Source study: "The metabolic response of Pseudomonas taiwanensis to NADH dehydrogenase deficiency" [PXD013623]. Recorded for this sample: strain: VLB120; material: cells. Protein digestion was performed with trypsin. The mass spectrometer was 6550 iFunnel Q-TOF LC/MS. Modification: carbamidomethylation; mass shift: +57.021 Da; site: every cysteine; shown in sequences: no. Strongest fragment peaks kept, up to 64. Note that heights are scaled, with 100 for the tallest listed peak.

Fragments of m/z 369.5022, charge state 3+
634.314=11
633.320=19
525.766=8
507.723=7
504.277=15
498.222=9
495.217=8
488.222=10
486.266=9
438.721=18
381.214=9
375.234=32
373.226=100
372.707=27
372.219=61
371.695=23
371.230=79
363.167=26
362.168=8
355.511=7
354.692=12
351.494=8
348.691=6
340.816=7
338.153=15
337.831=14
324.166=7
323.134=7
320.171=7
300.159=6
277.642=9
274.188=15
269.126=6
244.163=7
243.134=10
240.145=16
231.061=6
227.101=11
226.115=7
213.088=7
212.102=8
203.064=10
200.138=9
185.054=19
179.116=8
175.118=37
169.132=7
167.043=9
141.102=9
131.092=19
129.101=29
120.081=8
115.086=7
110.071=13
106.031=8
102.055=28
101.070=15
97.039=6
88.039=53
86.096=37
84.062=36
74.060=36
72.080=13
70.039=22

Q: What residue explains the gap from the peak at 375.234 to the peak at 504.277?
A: gap=129.043; residue=glutamate (E); residue mass=129.043

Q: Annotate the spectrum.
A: 175.118 y1 +R; 274.188 y2 +V; 375.234 y3 +T; 504.277 y4 +E; 633.320 y5 +E; 381.214 y6 2+ +K; 438.721 y7 2+ +D; 231.061 b2 +DD; 179.116 y3-H2O 2+; 486.266 y4-H2O; 88.039 a1; 203.064 a2; 72.080 imm. V; 74.060 imm. T; 102.055 imm. E

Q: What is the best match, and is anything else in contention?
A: DDDKEETVR (confident)